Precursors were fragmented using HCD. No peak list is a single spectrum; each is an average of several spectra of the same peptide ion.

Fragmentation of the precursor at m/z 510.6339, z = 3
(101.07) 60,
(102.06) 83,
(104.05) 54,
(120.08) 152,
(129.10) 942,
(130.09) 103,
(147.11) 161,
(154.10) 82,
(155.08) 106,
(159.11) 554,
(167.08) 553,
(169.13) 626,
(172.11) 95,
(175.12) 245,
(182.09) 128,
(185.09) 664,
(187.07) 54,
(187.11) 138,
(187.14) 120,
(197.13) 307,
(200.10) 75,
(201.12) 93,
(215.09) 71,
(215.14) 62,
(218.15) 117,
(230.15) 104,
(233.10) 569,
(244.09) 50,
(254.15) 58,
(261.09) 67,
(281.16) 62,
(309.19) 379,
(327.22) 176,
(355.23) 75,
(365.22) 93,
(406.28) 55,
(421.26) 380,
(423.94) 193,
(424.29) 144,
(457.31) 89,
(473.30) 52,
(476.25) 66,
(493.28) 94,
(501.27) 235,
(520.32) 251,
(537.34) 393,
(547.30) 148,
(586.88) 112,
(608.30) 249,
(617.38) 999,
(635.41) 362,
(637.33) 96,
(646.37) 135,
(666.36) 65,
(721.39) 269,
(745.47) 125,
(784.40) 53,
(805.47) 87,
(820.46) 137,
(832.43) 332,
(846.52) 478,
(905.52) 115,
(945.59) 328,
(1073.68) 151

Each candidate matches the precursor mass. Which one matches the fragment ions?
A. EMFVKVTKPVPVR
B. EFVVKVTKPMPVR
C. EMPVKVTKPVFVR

(C)
Matching the b and y ions to the spectrum gives 3 for A, 1 for B and 14 for C.

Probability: 99%
Peaks accounted for: a1 = 102.06 | Imm-M = 104.05 | Imm-F = 120.08 | y1 = 175.12 | a2 = 233.10 | b2 = 261.09 | y5(2+) = 309.19 | y3 = 421.26 | y11(3+) = 423.94 | internal-PVKV = 424.29 | internal-KVTK = 457.31 | y8(2+) = 473.30 | y4 = 520.32 | y9(2+) = 537.34 | y10(2+) = 586.88 | y5 = 617.38 | y11(2+) = 635.41 | b6-H2O = 666.36 | y6 = 745.47 | y7 = 846.52 | y8 = 945.59 | y9 = 1073.68